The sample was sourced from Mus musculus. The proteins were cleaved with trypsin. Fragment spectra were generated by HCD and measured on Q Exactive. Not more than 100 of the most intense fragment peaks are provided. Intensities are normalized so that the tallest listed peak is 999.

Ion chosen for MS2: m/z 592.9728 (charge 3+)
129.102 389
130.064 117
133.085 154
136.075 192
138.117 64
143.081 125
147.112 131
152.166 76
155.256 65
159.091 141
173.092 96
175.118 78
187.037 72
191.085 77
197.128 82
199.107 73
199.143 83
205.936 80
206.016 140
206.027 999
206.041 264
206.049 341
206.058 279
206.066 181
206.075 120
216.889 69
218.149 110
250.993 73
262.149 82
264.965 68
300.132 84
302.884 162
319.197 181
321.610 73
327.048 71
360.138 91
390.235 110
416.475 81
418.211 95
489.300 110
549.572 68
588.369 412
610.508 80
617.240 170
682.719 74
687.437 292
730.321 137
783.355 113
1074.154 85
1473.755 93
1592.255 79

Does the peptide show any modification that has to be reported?
None to report.

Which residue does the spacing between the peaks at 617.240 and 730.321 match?
Gap: 113.081 | Match: leucine or isoleucine (L/I) | Residue mass: 113.084

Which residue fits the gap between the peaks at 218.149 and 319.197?
The residue matching the gap of 101.048 is threonine (T), residue mass 101.048.

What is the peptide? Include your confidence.
- QETEEIAASMVVVATAK (confidence 0.99)

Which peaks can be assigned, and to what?
y1 at 147.112; y2 at 218.149; y3 at 319.197; y4 at 390.235; y5 at 489.300; y6 at 588.369; y7 at 687.437; b5 at 617.240; b6 at 730.321; y1-H2O at 129.102; b7-H2O at 783.355; int. ETE at 360.138

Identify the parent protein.
Titin (Ttn, A2ASS6), residues 558 to 574.

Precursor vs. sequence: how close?
-0.5 ppm, based on a calculated m/z of 592.9731.

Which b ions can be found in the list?
b5 and b6.